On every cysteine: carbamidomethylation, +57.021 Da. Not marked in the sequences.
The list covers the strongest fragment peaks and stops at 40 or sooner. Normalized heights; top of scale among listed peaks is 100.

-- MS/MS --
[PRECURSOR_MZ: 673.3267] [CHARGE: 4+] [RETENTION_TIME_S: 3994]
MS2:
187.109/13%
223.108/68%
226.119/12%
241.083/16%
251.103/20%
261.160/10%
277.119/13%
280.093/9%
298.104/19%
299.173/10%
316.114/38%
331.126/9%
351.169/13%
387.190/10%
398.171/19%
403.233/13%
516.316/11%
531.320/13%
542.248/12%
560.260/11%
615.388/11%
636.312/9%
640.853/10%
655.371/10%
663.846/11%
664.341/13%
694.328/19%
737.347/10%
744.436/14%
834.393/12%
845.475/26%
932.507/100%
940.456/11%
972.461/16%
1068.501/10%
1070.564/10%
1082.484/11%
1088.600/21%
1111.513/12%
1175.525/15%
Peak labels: 972.46: y17++, 694.33: y18+++, 251.10: b2, 398.17: b3, 940.46: y17-CH4SO++, 223.11: a2
Candidates:
- SYFLVHGTADDNVHYQHAM(ox)LISR, 0.60
Precursor neutral mass: 2689.278 Da

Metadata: The biological source of the sample is Bombyx mori. Sample details: material: whole animal; time: pupa, day 3 post-pupation; stage: pupa. Proteolytic enzyme: trypsin. The instrument in this experiment was Orbitrap Exploris 480; ions were fragmented by HCD.